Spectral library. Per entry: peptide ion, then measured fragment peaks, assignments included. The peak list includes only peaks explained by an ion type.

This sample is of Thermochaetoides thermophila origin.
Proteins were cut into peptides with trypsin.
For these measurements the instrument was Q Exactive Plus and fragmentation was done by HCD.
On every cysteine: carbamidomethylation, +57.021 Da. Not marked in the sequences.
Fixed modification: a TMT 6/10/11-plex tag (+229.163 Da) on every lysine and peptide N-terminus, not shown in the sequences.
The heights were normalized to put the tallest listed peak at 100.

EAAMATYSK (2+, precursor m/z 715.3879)
230.170 100 tag ion
331.217 22 a1
359.212 58 b1
376.274 31 y1
402.253 14 a2
430.249 43 b2
463.307 35 y2
473.291 11 a3
501.286 56 b3
604.330 8 a4
626.370 30 y3
632.326 53 b4
703.363 42 b5
706.388 23 prec-H2O++
727.418 49 y4
786.394 11 b6-H2O
798.455 54 y5
804.404 53 b6
929.494 37 y6
967.474 16 b7
1000.532 34 y7
1054.507 13 b8
1071.569 35 y8
Posterior probability: 99%